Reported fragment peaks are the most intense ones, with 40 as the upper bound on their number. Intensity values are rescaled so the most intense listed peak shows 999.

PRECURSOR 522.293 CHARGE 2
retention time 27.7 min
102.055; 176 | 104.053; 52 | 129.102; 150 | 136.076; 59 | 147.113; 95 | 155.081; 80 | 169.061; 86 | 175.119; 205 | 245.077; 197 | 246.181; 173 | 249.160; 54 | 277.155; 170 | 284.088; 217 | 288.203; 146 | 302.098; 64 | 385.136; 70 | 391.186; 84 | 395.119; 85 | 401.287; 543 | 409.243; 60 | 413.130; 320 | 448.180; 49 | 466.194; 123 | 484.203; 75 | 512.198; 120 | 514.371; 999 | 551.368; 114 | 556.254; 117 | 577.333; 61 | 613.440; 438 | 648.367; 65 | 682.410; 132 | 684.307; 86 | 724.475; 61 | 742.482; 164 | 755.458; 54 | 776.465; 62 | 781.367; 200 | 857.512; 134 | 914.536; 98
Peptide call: EGDEVILLR
Chance of being right: 0.99
Mods: none
Elemental formula: C45H78N12O16
Monoisotopic mass: 1042.5659 Da
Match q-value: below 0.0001
From protein: enoyl-[acyl-carrier-protein] reductase (Amuc_1190, B2URD0)
Taxon: Akkermansia muciniphila
Observed mass: 1042.571 Da
Fragment ions: 175.119 -> y1; 288.203 -> y2; 401.287 -> y3; 514.371 -> y4; 613.440 -> y5; 742.482 -> y6; 857.512 -> y7; 914.536 -> y8; 302.098 -> b3; 724.475 -> y6-18; 169.061 -> b2-18; 284.088 -> b3-18; 413.130 -> b4-18; 512.198 -> b5-18; 102.055 -> a1; 245.077 -> int(DE)

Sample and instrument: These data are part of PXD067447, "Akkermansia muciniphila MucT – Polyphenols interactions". The sample is from Akkermansia muciniphila ATCC BAA-835. The sample: strain: MucT (ATCC BAA-835); material: cells; medium: basal medium; treatment: vehicle control; time: 12 h. Proteolysis: trypsin. Mass spectrometer: Orbitrap Exploris 480. Fragmentation method: HCD.